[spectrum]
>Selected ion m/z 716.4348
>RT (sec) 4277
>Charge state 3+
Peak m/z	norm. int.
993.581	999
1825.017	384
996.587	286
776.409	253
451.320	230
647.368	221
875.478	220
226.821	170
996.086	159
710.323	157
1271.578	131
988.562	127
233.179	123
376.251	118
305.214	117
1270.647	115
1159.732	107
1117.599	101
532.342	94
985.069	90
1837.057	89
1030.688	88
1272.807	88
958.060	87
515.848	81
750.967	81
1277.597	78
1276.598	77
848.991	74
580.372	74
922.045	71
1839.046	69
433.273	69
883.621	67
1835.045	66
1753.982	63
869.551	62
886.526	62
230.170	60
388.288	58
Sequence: [TMTpro]-AGVDEVIEFK[TMTpro]K[TMTpro]
Match probability: 0.99
Also possible: -
Modified residues: a TMTpro tag on the N-terminus, a TMTpro tag on K10 and a TMTpro tag on K11
Molecular formula: C80[13C]21H166N16[15N]6O27
Intensity explained: 40%
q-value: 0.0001
From protein: Putative N6-adenine-specific DNA methylase (Bd0946, Q6MPB2)
Residues: 275-285
Organism: Bdellovibrio bacteriovorus
Residues whose order the peaks leave open: none
Assigned peaks: 776.409 -> b5 | 451.320 -> y1 | 647.368 -> b4 | 875.478 -> b6 | 988.562 -> b7 | 376.251 -> b1 | 305.214 -> cleaved tag | 1159.732 -> y4 | 1117.599 -> b8 | 532.342 -> b3 | 1030.688 -> y3 | 1272.807 -> y5 | 515.848 -> y3^2 | 750.967 -> y7^2 | 848.991 -> b10^2 | 580.372 -> y4^2 | 433.273 -> b2 | 883.621 -> y2 | 886.526 -> y10^2

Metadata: Species sampled: Bdellovibrio bacteriovorus HD100. The sample was digested using trypsin. The mass spectrometer was Orbitrap Fusion Lumos.